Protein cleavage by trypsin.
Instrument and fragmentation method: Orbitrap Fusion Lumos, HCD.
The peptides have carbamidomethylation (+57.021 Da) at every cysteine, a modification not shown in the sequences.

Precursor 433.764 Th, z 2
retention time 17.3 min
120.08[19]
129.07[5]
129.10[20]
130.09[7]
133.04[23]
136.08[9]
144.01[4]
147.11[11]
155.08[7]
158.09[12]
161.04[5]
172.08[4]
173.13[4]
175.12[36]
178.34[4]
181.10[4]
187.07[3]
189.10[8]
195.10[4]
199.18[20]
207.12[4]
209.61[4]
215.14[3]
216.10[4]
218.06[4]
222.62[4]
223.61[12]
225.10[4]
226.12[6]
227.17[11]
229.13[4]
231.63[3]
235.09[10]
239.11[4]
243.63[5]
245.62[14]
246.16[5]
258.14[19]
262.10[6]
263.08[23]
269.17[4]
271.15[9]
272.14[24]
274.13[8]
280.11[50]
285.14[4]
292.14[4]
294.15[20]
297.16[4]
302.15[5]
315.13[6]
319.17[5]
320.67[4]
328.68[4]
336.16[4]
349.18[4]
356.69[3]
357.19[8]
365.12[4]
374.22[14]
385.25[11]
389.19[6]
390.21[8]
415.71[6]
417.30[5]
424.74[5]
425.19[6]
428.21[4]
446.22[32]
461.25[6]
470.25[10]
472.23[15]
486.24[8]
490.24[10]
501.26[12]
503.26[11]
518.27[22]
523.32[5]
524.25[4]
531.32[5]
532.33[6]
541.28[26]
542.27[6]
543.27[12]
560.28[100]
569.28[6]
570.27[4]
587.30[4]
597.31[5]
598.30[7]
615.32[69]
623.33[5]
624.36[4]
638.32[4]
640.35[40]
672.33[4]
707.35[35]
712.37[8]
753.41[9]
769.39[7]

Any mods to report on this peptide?
None to report.

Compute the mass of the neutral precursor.
865.513 Da, which is the difference m/z − 1.00728 multiplied by 2.

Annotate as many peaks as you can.
* 175.12 = y1 +R
* 246.16 = y2 +A
* 470.25 = y4 +SH
* 541.28 = y5 +A
* 271.15 = y5²⁺
* 640.35 = y6 +V
* 227.17 = b2 +LL
* 158.09 = y1-NH3
* 229.13 = y2-NH3
* 524.25 = y5-NH3
* 623.33 = y6-NH3
* 199.18 = a2

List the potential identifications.
LLVASHAR
Chance of being right: 90%

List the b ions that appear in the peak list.
b2.

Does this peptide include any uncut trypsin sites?
No missed cleavages.

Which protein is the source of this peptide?
E3 ubiquitin-protein ligase UBR4 (Ubr4, A2AN08), residues 5059 to 5066.

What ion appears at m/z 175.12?
That's y1 at m/z 175.12, in other words the last residue (R), charge 1+.